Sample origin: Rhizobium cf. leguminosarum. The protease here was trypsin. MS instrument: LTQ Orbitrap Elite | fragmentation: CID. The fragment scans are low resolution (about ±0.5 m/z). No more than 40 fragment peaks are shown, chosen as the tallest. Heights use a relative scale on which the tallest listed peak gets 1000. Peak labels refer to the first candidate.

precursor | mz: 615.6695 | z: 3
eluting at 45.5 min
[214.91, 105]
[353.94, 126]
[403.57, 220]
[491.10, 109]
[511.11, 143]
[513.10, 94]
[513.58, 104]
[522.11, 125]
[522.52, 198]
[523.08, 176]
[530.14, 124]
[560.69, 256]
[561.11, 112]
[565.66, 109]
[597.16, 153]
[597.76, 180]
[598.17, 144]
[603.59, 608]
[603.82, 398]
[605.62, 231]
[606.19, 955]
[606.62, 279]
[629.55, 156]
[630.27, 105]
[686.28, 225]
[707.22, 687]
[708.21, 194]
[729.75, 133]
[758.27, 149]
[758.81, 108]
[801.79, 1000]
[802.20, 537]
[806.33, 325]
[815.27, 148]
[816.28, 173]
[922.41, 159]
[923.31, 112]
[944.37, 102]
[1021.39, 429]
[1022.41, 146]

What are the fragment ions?
| m/z | ion |
|---|---|
| 214.91 | a2 |
| 491.10 | y5 |
| 560.69 | b12-H2O++ |
| 565.66 | y12++ |
| 606.19 | y6 |
| 630.27 | y13++ |
| 686.28 | y14++ |
| 707.22 | y7 |
| 708.21 | y7 13C |
| 729.75 | y15++ |
| 758.27 | y16++ |
| 801.79 | y17++ |
| 806.33 | y8 |
| 922.41 | b10-H2O |
| 923.31 | b10-H2O 13C |

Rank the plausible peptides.
EISGSLKPGAVVTDVGSTK
Probability: 0.99

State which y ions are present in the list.
y5, y6, y7, y8, y12, y13, y14, y15, y16 and y17.

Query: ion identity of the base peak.
m/z 801.79 is due to y17++, that is, the last 17 residues (SGSLKPGAVVTDVGSTK), charge 2+.

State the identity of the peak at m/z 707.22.
m/z 707.22: y7, the last 7 residues (TDVGSTK), charge 1+.

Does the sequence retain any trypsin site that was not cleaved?
None were missed.